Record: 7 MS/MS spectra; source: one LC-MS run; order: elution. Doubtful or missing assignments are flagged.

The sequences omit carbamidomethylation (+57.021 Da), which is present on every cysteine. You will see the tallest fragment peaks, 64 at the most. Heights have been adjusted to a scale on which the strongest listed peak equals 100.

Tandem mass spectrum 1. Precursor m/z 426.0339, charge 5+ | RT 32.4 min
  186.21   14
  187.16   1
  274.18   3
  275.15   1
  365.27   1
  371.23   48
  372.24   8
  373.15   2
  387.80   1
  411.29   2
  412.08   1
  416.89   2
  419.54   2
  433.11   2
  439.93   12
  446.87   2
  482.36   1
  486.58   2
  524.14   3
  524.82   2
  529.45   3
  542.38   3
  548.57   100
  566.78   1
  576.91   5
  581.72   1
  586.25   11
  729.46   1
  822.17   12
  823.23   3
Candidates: {"HKVPGTINTEHLEEGLPVR": 0.90}
Monoisotopic mass: 2125.1280 Da; Precursor error: +2.4 ppm; Backbone bonds with an ion: 5 of 18; Order taken from the database: H1-E13, V18-R19
Peaks accounted for: 186.21 (y3^2); 274.18 (y2); 371.23 (y3); 372.24 (y3 isotope); 486.58 (b13^3); 529.45 (b14^3); 548.57 (b15^3); 586.25 (b16^3); 822.17 (b15^2)

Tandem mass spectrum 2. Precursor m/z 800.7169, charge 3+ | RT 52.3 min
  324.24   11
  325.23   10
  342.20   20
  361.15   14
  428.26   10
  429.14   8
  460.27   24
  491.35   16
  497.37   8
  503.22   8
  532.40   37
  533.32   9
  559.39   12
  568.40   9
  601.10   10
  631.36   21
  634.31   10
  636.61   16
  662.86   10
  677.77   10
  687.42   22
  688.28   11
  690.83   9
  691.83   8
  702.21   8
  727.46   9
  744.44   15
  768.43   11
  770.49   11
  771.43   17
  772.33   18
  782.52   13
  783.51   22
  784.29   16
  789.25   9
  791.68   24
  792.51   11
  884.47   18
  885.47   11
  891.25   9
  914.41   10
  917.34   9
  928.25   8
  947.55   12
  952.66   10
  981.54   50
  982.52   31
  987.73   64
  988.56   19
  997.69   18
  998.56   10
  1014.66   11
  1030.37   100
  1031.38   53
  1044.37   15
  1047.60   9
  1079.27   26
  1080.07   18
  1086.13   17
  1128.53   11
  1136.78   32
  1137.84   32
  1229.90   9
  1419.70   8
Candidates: {"KNVPEWFEGGQM[Oxidation]PLHMQMPK": 0.90, "KNVPEW[Oxidation]FEGGQMPLHMQMPK": 0.05}
Too few site-determining ions to place the modification firmly.
Monoisotopic mass: 2399.1225 Da; Precursor error: +2.7 ppm; Backbone bonds with an ion: 9 of 19; Order taken from the database: N2-V3, P4-E5, W6-Q11, Q17-K20
Peaks accounted for under the best match: 324.24 (b3-18); 342.20 (b3); 491.35 (y8^2); 503.22 (y4); 568.40 (b5); 634.31 (y5); 771.43 (y6); 884.47 (y7); 885.47 (y7 isotope); 981.54 (y8); 982.52 (y8 isotope); 1030.37 (y17^2 or b8); 1079.27 (b18^2 or y18^2); 1128.53 (y9); 1136.78 (y19^2); 1419.70 (b12)

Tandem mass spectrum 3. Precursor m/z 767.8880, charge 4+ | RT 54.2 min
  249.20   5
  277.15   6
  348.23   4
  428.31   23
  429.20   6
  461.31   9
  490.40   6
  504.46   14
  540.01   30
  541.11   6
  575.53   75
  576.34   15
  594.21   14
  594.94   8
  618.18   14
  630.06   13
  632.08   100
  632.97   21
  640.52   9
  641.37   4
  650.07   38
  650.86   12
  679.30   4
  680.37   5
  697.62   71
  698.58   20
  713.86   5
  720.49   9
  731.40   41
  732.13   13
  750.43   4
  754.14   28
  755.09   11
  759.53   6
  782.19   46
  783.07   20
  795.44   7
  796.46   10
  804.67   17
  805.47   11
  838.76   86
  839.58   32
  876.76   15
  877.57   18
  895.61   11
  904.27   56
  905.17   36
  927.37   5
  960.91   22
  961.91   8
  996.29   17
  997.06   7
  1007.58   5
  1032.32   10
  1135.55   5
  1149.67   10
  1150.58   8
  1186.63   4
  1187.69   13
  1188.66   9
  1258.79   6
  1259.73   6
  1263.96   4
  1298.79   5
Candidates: {"IDEHRDQLAAIMITYPSTHGVYEPGVR": 0.99}
Monoisotopic mass: 3067.5186 Da; Precursor error: +1.4 ppm; Backbone bonds with an ion: 10 of 26; Order taken from the database: I1-L8, P16-V21, Y22-E23, P24-R27
Peaks accounted for: 428.31 (y4); 429.20 (y4 isotope); 504.46 (b8^2); 540.01 (b9^2); 575.53 (b10^2); 632.08 (b11^2); 650.07 (y12^2); 697.62 (b12^2); 720.49 (y6); 731.40 (y13^2); 754.14 (b13^2); 782.19 (y14^2); 795.44 (b14-18^2); 804.67 (b14^2); 838.76 (y15^2); 904.27 (y16^2); 960.91 (y17^2); 996.29 (y18^2); 1007.58 (b8); 1149.67 (b10); 1150.58 (b10 isotope); 1298.79 (y12)

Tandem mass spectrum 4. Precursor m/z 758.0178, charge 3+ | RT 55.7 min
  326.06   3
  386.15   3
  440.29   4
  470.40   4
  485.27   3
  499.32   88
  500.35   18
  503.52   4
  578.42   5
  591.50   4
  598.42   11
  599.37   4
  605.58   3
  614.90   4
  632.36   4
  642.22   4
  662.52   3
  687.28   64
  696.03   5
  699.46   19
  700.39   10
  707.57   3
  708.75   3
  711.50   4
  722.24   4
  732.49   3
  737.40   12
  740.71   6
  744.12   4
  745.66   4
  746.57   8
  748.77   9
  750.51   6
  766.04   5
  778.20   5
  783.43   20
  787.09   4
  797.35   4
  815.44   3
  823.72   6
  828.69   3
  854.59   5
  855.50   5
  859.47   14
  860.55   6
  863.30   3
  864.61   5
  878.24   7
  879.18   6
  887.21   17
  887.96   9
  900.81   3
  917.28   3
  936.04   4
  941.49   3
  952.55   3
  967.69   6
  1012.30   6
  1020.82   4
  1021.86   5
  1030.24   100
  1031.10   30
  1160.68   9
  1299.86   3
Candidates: {"NVPEWFEGGQMPLHM[Oxidation]QMPK": 0.65, "NVPEWFEGGQMPLHMQM[Oxidation]PK": 0.25}
Too few site-determining ions to place the modification firmly.
Peaks accounted for under the best match: 440.29 (b4); 485.27 (y4-18); 499.32 (y8^2); 598.42 (a5); 687.28 (b12^2 or y17^3); 750.51 (y13^2); 1030.24 (y17^2)

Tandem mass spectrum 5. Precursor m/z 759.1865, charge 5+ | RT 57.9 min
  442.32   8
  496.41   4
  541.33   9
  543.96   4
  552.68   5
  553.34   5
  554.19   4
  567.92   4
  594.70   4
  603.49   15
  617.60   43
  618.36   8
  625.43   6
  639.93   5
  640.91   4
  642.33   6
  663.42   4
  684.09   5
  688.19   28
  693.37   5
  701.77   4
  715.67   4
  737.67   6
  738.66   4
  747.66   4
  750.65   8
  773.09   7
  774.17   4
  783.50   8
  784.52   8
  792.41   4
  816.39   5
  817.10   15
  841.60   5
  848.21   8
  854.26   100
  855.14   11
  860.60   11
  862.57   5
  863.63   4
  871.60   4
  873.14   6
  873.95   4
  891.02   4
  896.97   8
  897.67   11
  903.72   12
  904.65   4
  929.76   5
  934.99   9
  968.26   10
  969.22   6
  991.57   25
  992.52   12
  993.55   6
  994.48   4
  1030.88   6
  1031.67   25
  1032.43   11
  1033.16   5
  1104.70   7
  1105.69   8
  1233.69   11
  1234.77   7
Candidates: {"KLAEVTGYEIEPADDLIESSSDNGAYITVHSAIKR": 0.90}
Monoisotopic mass: 3790.8901 Da; Precursor error: +1.6 ppm; Backbone bonds with an ion: 9 of 34; Order taken from the database: K1-E4, G7-Y8, P12-I17, S19-R35
Peaks accounted for: 442.32 (b4); 541.33 (b5); 617.60 (b11^2); 625.43 (b6-17); 642.33 (b6); 862.57 (b8); 896.97 (y25^3); 903.72 (y17^2); 929.76 (b17^2); 968.26 (y18^2); 991.57 (b9); 992.52 (b9 isotope); 1104.70 (b10); 1233.69 (b11); 1234.77 (b11 isotope)

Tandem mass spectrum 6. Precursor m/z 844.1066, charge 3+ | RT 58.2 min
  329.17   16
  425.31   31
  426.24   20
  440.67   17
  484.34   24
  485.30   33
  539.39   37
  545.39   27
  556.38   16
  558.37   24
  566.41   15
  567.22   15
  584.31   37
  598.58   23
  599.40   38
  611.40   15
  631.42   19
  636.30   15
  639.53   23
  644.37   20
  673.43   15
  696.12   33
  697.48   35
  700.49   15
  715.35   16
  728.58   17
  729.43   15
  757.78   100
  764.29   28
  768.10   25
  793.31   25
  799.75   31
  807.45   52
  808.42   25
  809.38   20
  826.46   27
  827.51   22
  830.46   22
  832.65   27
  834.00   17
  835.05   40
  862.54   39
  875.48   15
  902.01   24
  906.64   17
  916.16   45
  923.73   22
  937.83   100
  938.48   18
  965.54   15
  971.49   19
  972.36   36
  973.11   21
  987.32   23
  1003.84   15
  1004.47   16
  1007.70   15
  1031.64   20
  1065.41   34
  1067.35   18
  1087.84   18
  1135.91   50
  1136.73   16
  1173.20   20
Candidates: {"LFPLSVAGAFHSVHMEPAVDHLR": 0.90}
Monoisotopic mass: 2529.2951 Da; Precursor error: +1.1 ppm; Backbone bonds with an ion: 9 of 22; Order taken from the database: L1-F2, P3-S5, G8-F10, S12-H14, M15-E16, P17-D20, H21-R23
Peaks accounted for: 425.31 (y3); 558.37 (b5); 639.53 (y5 or b6-18); 696.12 (y12^2); 728.58 (b7); 757.78 (y21^3); 764.29 (y13^2); 807.45 (y7); 808.42 (y7 isotope); 862.54 (b16^2); 902.01 (y16^2 or b17-18^2); 937.83 (y17^2); 987.32 (y18^2 or b19-18^2); 1067.35 (y9); 1135.91 (y21^2)

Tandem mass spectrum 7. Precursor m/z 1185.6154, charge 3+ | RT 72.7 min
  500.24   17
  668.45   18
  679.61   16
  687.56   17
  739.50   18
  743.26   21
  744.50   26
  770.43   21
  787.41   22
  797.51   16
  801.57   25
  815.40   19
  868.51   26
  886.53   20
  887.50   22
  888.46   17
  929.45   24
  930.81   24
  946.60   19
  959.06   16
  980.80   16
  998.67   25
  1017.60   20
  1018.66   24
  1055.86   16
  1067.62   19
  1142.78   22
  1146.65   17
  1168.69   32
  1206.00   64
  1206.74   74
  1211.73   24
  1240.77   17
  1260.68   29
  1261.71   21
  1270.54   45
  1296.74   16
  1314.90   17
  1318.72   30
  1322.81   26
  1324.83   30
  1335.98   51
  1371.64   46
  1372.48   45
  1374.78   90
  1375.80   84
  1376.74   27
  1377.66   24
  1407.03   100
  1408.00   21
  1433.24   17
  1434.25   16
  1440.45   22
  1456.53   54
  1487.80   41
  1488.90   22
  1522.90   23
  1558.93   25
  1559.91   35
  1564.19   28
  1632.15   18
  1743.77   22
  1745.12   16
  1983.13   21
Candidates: {"LITADMVAAMKPGSVIVDLAALGGGNCELTRPGEK": 0.90}
Monoisotopic mass: 3553.8306 Da; Precursor error: -1.8 ppm; Backbone bonds with an ion: 9 of 34; Order taken from the database: L1-V7, P12-A20, G25-L29, T30-K35
Peaks accounted for: 687.56 (y6); 744.50 (b7); 797.51 (b8-18); 815.40 (b8 or y16^2); 868.51 (b9-18); 886.53 (b9); 929.45 (y18^2 or y8); 1017.60 (b10); 1206.00 (y24^2); 1260.68 (y11); 1261.71 (y11 isotope); 1374.78 (y13); 1375.80 (y13 isotope); 1487.80 (y14); 1488.90 (y14 isotope); 1558.93 (y15)

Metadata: Sample species: Cutibacterium granulosum DSM 20700. enzyme=trypsin. Fragmentation by CID; spectra measured on Orbitrap Fusion Lumos. MS2 resolution: low (0.5 m/z tolerance).